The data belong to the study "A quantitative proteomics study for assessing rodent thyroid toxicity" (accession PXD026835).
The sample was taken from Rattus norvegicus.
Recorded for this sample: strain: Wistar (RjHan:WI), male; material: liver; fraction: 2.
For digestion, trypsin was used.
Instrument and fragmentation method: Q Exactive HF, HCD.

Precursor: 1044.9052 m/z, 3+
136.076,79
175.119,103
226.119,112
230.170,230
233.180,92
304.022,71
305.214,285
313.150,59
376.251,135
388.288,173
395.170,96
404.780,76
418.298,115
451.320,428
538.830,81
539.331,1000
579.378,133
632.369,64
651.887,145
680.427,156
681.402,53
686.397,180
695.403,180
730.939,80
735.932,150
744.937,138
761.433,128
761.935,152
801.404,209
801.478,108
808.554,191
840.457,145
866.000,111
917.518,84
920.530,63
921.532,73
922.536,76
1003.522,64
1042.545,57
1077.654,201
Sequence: [+304.2071]-LK[+304.2071]PEC[+57.0215]LGDISVGNVLQPGAGAAMAR (0.60)
Measured neutral mass: 3131.694 Da
Marked peaks: 175.119 y1, 801.404 y9, 1042.545 y11, 418.298 b1, 761.433 b8 2+, 695.403 b7-NH3 2+, 305.214 tag ion, 761.935 b8 2+ iso1